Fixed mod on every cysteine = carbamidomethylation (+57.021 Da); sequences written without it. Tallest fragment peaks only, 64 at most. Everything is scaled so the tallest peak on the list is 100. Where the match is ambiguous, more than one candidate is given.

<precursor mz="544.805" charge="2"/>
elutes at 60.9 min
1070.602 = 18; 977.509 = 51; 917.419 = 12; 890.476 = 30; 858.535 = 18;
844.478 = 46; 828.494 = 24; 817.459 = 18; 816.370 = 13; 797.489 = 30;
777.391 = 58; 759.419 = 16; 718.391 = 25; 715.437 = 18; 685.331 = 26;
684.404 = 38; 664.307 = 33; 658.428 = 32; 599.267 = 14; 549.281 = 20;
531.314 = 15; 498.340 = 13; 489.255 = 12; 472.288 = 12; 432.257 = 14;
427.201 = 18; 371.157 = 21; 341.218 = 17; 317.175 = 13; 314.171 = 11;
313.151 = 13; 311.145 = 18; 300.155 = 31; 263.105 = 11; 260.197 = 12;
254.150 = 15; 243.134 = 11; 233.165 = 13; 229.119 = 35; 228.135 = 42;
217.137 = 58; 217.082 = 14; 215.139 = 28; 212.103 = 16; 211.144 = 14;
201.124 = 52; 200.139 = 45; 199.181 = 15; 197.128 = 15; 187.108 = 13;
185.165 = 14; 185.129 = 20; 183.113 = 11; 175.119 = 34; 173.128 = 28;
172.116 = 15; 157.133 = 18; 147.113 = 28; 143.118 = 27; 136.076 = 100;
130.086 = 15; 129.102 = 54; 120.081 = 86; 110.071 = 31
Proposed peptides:
#1 MIEALAAELK, fairly high, 90%
Modifications: none; Molecular formula: C48H85N11O15S; Explained intensity: 16%
Annotation:
- 129.102: y1-H2O
- 130.086: y1-NH3
- 147.113: y1
- 217.137: a2
- 260.197: y2
- 427.201: b4-H2O
- 531.314: y5
- 715.437: y7
- 844.478: y8

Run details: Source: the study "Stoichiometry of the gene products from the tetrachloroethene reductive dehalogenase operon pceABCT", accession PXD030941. For digestion, trypsin was used. The data come from Orbitrap Exploris 480.